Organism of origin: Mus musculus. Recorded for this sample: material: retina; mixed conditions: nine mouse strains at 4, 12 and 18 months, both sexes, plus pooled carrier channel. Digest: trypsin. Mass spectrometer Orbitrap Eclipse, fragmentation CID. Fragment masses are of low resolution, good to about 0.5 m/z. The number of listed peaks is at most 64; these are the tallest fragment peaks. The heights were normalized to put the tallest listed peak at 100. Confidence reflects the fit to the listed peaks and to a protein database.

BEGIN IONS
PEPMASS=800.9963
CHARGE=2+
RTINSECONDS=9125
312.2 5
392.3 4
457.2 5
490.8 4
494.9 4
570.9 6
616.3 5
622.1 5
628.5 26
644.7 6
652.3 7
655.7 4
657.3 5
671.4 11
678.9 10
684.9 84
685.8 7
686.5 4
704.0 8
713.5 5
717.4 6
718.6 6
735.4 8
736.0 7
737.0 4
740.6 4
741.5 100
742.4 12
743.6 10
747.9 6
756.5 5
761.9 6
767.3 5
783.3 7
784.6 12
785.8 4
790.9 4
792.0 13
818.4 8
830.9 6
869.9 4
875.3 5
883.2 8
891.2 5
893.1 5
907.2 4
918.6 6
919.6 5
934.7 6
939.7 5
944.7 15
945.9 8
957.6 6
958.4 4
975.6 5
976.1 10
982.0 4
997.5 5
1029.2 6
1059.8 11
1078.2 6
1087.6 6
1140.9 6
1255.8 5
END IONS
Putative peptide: [TMTpro]-LLIVSNPVDILT
ID confidence: very likely, 85%
Not ruled out: other [long shot, 15%]
Mods: a TMTpro tag on the N-terminus | Explained intensity: 10% | Backbone bonds with an ion: 4 of 11 | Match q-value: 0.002 | Species: Mus musculus | Precursor neutral mass: 1599.978 Da | Order not fixed by the main ion series: L1-I3, V4-N6, P7-V8, I10-T12
Marked peaks:
b6: 944.7
p-H2O(2+): 792.0
y9: 957.6
b3: 644.7
b8: 1140.9
b9: 1255.8
y6: 657.3
y9-H2O: 939.7